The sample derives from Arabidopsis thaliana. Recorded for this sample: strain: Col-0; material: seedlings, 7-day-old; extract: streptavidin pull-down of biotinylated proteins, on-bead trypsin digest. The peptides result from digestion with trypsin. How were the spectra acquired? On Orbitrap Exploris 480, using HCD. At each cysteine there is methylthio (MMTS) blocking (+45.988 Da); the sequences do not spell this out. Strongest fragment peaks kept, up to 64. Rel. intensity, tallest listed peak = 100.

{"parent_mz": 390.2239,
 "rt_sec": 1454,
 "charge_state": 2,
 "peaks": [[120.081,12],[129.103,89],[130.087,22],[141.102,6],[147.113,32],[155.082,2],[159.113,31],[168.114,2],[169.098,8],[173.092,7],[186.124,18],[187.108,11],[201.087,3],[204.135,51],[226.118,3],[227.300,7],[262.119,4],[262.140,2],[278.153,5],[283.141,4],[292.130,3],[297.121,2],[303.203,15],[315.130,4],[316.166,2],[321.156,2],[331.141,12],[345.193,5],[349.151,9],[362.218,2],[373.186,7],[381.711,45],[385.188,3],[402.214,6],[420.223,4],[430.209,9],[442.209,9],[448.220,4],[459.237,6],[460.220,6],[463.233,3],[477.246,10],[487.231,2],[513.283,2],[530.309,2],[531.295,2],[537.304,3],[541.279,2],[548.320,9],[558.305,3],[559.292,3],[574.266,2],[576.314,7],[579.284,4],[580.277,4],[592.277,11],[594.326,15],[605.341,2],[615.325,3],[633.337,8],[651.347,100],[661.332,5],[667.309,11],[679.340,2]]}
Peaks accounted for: 147.113: y1, 204.135: y2, 303.203: y3, 537.304: y5, 594.326: y6, 651.347: y7, 186.124: b2, 477.246: b5, 576.314: b6, 633.337: b7, 129.103: y1-H2O, 130.087: y1-NH3, 187.108: y2-NH3, 168.114: b2-H2O, 169.098: b2-NH3, 226.118: b3-NH3, 373.186: b4-NH3, 459.237: b5-H2O, 460.220: b5-NH3, 558.305: b6-H2O, 559.292: b6-NH3, 615.325: b7-H2O, 548.320: a6, 605.341: a7, 381.711: precursor-NH3++, 262.119: int. GGF, 292.130: int. GFS, 349.151: int. GGFS, 120.081: imm. F
Candidates, best first: {"KGGFSVGK": "almost certain, 99%"}
Mass error: -0.6 ppm
Bond coverage: 6 of 7
Protein match: At2g45860 (At2g45860, O80833)
Taxon: Arabidopsis thaliana
Precursor neutral mass: 778.433 Da
Residues whose order the peaks leave open: F4-S5